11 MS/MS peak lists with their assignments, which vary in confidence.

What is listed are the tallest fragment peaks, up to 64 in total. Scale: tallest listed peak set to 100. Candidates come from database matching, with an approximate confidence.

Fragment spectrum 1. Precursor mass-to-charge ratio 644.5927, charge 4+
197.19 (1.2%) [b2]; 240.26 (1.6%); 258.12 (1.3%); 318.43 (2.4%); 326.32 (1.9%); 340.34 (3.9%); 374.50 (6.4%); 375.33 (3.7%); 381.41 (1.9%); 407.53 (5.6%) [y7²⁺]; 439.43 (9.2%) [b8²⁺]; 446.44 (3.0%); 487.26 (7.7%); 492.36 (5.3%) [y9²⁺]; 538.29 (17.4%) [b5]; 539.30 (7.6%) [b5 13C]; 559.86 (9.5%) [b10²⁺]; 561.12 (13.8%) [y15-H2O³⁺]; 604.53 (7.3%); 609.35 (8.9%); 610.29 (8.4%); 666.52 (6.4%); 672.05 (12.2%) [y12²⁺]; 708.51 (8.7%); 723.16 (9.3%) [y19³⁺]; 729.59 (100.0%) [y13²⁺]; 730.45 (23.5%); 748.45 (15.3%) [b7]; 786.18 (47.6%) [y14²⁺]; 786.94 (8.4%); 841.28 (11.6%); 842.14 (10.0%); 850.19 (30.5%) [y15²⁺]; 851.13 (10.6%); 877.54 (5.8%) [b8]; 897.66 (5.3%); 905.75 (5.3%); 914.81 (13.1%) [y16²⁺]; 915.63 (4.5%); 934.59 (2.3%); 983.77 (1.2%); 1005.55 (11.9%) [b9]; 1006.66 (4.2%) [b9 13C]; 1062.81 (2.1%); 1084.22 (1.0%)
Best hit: PVIVEPLEQLDDEDGLPEKLAQK (confidence 90%)
Calculated mass: 2574.3429 Da
Neutral mass: 2574.342 Da
Order not fixed by the main ion series: P1-V2, I3-V4, P6-L7, D12-D14, G15-L16, P17-K23

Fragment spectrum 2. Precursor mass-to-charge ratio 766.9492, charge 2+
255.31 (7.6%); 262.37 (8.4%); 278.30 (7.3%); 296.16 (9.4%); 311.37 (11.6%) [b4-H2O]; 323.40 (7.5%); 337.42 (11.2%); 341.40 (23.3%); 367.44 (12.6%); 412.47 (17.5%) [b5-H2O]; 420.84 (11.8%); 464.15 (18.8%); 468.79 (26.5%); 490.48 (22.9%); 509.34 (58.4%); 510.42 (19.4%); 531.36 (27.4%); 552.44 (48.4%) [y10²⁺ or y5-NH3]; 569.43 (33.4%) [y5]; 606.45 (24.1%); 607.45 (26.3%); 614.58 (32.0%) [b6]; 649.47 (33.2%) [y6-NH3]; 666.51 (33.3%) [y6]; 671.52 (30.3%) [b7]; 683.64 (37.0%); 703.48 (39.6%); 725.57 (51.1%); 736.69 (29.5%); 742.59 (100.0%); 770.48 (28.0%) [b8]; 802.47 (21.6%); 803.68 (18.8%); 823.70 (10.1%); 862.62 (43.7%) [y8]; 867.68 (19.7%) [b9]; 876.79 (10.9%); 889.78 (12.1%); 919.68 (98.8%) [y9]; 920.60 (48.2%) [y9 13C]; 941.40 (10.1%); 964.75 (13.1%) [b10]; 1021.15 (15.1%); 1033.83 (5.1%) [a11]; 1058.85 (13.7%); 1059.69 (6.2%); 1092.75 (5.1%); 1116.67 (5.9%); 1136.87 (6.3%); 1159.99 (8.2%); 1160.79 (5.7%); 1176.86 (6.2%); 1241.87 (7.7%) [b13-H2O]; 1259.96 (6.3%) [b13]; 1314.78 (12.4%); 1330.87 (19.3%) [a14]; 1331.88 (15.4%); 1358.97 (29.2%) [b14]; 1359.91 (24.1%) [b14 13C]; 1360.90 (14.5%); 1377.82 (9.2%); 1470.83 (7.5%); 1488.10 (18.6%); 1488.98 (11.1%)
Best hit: GATVTR[+28.0313]GVPPPPTVR (confidence 65%); other (confidence 35%)
Neutral mass: 1531.884 Da

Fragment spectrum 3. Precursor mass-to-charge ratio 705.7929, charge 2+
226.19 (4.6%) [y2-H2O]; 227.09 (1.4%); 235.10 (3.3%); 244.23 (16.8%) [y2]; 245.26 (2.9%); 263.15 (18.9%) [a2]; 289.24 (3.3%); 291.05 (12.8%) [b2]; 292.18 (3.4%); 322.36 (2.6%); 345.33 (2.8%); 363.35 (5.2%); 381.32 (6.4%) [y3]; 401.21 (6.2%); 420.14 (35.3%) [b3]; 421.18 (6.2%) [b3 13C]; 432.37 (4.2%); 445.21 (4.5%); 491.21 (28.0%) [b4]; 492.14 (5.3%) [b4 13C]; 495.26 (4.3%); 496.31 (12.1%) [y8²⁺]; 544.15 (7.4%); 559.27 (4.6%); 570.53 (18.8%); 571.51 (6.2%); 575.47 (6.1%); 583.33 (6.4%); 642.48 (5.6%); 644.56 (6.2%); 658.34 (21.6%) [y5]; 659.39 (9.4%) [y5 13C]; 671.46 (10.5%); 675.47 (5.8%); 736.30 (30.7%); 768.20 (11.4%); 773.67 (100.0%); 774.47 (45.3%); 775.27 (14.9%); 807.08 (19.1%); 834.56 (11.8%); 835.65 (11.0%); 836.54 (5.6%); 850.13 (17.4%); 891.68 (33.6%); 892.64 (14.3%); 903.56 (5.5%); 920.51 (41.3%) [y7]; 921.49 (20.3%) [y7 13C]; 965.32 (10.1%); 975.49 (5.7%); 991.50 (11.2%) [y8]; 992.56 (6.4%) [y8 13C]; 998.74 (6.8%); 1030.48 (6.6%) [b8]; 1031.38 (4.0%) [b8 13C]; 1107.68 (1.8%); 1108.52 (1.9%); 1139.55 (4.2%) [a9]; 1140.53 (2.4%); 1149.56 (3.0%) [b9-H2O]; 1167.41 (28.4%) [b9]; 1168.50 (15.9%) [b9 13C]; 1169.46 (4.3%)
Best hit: C[+39.9949]FEAFDNYHPK (confidence 75%); other (confidence 25%)
Neutral mass: 1409.571 Da

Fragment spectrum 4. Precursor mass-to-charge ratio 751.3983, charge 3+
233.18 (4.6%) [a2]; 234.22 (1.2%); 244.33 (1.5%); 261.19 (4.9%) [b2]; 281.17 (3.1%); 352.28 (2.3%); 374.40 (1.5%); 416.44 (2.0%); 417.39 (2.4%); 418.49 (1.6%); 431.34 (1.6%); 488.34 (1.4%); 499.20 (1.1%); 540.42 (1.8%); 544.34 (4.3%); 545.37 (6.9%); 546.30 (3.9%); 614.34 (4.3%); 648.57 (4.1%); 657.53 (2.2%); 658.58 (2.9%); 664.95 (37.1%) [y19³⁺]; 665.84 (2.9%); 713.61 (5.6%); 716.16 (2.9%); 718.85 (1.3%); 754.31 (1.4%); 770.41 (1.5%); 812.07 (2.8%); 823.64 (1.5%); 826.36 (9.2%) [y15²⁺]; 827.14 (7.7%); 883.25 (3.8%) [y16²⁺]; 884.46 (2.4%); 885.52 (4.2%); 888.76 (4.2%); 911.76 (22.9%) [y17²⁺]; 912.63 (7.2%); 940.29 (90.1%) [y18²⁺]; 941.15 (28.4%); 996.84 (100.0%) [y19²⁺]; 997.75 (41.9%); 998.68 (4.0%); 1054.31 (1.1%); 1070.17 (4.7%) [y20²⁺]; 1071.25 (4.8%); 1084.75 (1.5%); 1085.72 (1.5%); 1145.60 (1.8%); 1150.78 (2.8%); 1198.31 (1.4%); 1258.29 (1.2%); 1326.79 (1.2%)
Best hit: LFIGGLNTETN[+0.9840]EKALEAVFGK (confidence 55%); LFIGGLN[+0.9840]TETNEKALEAVFGK (confidence 25%); other (confidence 20%)
Same sequence; the site is what is uncertain.
Neutral mass: 2251.173 Da

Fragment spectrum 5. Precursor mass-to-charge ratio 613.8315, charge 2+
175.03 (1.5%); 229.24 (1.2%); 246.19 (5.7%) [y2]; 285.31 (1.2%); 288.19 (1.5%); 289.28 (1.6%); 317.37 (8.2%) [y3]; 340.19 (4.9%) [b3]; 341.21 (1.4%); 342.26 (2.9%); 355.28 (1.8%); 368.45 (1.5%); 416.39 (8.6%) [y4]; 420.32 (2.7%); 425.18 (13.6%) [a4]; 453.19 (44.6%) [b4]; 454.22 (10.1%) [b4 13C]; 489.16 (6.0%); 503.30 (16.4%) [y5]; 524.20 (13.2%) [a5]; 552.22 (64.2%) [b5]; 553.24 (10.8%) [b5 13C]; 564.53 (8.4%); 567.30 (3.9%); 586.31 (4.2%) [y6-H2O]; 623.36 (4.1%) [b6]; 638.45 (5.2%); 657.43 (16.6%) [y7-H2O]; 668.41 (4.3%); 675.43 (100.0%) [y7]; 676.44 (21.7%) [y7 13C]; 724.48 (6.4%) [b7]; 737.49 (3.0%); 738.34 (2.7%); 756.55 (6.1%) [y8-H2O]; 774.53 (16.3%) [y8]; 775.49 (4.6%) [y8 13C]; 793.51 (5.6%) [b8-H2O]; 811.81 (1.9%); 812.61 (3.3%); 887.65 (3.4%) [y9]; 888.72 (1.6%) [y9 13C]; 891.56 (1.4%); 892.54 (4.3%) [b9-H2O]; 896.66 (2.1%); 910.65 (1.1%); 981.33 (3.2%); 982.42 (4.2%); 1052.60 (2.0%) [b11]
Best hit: C[+39.9949]PVLVATSVAAR (confidence 70%); other (confidence 30%)
Neutral mass: 1225.648 Da

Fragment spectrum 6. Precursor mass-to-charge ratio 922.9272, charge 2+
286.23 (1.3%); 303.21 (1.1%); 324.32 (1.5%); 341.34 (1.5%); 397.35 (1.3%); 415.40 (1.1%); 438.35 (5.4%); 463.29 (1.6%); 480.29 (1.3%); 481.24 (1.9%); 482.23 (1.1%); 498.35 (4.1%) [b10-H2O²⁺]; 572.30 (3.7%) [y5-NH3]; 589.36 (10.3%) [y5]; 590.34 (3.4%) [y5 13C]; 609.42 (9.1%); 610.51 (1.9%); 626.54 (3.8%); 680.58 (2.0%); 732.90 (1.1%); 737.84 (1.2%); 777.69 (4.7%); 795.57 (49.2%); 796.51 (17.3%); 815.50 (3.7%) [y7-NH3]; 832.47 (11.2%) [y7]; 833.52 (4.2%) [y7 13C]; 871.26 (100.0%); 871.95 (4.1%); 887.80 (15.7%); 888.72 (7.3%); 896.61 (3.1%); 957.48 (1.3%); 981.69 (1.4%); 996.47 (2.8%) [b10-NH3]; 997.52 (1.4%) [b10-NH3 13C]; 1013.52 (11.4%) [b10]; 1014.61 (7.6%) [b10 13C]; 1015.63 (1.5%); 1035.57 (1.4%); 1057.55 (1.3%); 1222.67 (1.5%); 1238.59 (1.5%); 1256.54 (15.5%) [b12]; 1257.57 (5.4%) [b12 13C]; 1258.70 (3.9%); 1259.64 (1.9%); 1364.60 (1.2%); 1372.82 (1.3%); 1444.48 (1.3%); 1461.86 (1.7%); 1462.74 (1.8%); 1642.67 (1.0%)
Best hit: GLGRPNSESDQDQGTQR (confidence 90%)
Calculated mass: 1843.8409 Da
Neutral mass: 1843.840 Da
Order not fixed by the main ion series: G1-D10, Q11-D12, Q13-R17

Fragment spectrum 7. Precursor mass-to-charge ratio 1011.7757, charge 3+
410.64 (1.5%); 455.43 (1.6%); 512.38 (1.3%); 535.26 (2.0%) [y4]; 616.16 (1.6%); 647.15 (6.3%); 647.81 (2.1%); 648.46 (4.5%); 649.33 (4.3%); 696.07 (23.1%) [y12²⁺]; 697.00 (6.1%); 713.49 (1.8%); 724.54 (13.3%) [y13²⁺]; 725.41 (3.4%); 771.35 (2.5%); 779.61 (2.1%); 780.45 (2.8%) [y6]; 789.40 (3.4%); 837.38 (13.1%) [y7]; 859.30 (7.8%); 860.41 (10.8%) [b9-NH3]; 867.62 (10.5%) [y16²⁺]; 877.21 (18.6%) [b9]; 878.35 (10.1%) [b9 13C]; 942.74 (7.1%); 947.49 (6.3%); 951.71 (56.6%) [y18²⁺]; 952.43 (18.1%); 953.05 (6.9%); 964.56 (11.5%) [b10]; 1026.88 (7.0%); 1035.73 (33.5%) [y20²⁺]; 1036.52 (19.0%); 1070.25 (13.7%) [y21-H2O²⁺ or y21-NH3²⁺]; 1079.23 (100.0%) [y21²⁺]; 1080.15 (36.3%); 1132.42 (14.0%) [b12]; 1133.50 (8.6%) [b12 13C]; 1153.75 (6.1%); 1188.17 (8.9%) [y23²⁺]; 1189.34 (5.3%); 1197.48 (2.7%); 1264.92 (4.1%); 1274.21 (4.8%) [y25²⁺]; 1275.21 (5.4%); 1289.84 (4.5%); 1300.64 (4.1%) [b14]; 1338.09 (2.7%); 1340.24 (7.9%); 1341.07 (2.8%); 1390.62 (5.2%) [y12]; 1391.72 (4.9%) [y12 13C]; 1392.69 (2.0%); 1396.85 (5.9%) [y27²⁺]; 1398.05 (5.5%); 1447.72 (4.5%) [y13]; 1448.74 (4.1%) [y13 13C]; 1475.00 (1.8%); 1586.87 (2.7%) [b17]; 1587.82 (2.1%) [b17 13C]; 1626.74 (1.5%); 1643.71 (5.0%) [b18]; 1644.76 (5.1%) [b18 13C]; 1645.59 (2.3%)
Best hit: GAINMGDAFSPAPAGTQGPPPMMGMNMNN[+0.9840]R (confidence 45%); GAINMGDAFSPAPAGTQGPPPMMGMNMN[+0.9840]NR (confidence 35%); GAINMGDAFSPAPAGTQGPPPMMGMN[+0.9840]MNNR (confidence 10%)
Same sequence; the site is what is uncertain.
Neutral mass: 3032.305 Da

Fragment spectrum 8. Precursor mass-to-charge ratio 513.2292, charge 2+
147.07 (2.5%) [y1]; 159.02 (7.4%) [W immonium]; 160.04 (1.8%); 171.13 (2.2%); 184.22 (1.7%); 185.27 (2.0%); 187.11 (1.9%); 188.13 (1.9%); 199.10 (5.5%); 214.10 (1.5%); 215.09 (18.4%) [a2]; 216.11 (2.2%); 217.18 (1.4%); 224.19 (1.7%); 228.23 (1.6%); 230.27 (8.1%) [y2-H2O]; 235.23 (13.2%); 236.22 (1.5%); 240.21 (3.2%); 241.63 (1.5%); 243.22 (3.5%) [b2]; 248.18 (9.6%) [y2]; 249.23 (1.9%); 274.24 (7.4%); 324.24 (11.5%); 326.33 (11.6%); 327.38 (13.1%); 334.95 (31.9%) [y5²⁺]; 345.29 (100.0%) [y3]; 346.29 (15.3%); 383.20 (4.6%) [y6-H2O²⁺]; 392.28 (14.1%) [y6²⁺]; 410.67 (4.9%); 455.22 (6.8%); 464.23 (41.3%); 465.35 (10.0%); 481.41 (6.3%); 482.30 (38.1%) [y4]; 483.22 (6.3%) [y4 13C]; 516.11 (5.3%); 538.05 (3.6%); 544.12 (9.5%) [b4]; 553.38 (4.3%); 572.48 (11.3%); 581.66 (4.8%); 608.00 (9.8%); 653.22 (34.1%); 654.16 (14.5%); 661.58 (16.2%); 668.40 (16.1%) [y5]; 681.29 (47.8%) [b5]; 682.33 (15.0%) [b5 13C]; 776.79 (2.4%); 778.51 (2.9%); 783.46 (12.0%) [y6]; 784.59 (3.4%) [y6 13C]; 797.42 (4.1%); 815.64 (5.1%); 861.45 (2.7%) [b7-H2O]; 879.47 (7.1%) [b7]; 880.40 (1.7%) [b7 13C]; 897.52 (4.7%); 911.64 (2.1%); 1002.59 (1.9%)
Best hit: C[+39.9949]VDWHPTK (confidence 75%); other (confidence 25%)
Neutral mass: 1024.444 Da

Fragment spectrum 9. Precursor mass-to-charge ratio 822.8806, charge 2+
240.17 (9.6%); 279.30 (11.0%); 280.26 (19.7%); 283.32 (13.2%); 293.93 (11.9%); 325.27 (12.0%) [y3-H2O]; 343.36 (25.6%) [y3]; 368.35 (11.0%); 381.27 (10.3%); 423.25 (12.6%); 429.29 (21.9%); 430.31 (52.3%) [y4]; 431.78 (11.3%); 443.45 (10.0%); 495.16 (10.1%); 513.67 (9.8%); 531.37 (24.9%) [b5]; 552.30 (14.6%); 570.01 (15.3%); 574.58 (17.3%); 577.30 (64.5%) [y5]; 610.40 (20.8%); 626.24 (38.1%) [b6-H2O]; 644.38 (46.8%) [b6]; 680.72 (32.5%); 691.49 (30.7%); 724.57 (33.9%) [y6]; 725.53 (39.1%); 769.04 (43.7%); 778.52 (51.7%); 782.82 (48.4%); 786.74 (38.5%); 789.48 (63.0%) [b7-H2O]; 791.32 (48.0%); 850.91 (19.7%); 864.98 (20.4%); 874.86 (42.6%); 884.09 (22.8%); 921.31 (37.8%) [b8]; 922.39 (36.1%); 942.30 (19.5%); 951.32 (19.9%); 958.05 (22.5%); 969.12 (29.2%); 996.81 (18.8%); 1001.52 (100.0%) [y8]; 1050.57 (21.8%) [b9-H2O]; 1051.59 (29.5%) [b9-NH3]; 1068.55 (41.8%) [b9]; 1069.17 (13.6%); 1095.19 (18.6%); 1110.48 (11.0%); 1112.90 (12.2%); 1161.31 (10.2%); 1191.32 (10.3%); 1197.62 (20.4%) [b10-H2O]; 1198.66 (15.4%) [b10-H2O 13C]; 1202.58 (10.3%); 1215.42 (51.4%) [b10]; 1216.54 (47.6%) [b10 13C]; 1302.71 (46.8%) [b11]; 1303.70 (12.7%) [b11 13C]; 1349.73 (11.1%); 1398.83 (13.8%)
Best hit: ATENDIYNFFSPLN (confidence 90%)
Calculated mass: 1643.7468 Da
Neutral mass: 1643.747 Da
Order not fixed by the main ion series: A1-D5, Y7-N8, P12-N14

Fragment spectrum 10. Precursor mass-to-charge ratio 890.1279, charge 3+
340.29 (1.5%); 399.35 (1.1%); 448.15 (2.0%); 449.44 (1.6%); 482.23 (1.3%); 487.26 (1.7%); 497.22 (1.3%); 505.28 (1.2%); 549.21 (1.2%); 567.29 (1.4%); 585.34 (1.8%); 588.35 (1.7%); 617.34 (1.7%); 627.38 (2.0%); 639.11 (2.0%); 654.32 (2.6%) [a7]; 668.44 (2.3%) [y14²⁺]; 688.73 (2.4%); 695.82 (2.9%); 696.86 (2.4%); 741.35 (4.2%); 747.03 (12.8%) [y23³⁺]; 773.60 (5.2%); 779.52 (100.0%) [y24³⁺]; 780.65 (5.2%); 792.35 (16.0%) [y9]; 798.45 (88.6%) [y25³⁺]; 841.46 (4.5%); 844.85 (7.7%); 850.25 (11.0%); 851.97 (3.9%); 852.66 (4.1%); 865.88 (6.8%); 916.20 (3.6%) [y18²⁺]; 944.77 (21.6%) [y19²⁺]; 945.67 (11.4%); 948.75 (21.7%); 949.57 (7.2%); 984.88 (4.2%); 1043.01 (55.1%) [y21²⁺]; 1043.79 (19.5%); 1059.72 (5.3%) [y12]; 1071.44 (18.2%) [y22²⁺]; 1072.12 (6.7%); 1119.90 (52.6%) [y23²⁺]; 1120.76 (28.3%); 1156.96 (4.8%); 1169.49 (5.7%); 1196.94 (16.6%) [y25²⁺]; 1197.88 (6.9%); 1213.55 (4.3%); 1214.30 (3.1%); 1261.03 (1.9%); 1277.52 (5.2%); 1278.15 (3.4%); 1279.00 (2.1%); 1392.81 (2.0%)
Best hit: FEGPPGPVGTPLR[+28.0313]FEGPIGQGGGGGFR (confidence 35%); other (confidence 65%)
Neutral mass: 2667.362 Da

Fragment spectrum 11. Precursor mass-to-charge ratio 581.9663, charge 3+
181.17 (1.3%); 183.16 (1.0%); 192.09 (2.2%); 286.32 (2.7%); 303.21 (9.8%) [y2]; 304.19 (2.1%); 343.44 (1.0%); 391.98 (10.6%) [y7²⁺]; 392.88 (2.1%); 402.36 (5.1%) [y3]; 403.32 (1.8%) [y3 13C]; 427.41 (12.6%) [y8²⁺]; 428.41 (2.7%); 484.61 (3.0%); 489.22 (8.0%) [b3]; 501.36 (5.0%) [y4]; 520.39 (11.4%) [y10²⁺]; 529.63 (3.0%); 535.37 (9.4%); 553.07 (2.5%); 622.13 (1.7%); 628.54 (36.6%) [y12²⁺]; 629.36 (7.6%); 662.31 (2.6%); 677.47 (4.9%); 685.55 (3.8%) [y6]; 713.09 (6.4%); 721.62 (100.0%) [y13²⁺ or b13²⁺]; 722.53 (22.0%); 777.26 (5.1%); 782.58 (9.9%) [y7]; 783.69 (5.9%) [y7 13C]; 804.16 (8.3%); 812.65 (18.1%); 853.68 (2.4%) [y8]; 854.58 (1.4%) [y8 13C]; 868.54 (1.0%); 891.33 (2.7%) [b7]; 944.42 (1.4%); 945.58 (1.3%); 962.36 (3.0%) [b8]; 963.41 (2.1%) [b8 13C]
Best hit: C[+71.0371]QWSEADAPLAVVKR (confidence 75%); other (confidence 25%)
Neutral mass: 1742.877 Da

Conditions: Sample: Mus musculus. The protease used was trypsin. Instrument for these spectra: LTQ Orbitrap Velos. The fragment scans are low resolution (about ±0.5 m/z).